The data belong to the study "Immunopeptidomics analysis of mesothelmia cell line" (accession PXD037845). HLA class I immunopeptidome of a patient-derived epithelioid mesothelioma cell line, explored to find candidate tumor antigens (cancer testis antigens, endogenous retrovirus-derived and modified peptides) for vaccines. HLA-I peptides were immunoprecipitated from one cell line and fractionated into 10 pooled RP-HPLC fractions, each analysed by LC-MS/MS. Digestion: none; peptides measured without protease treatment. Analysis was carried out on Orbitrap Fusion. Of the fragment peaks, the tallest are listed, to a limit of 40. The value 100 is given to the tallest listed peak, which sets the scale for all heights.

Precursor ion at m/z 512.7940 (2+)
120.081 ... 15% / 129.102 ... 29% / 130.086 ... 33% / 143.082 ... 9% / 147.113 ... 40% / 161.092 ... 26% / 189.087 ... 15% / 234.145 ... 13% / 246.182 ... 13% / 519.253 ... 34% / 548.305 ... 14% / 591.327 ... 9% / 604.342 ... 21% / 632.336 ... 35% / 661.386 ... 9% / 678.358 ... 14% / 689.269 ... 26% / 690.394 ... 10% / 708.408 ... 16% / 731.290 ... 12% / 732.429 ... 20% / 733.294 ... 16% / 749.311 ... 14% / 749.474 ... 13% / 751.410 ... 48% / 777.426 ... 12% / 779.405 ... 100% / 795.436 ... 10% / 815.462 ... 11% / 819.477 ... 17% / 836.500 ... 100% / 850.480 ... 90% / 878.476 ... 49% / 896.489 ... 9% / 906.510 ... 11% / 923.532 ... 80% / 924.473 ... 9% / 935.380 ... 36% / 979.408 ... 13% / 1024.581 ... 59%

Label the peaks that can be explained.
Imm-F (120.081) | y1-H2O (129.102) | y1-NH3 (130.086) | y1 (147.113) | a2 (161.092) | b2 (189.087) | y2 (246.182) | b5 (519.253) | a6 (604.342) | b6 (632.336) | y6 (749.474) | a7 (751.410) | b7 (779.405) | y7-NH3 (819.477) | y7 (836.500) | a8 (850.480) | b8 (878.476) | y8-NH3 (906.510) | y8 (923.532) | p (1024.581)

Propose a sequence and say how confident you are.
TSSSRIFVK
Probability: 99%
Close rivals: n/a

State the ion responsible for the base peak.
What appears at m/z 836.500 is y7, namely the last 7 residues (SSRIFVK), charge 1+.

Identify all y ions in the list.
y1, y2, y6, y7 and y8.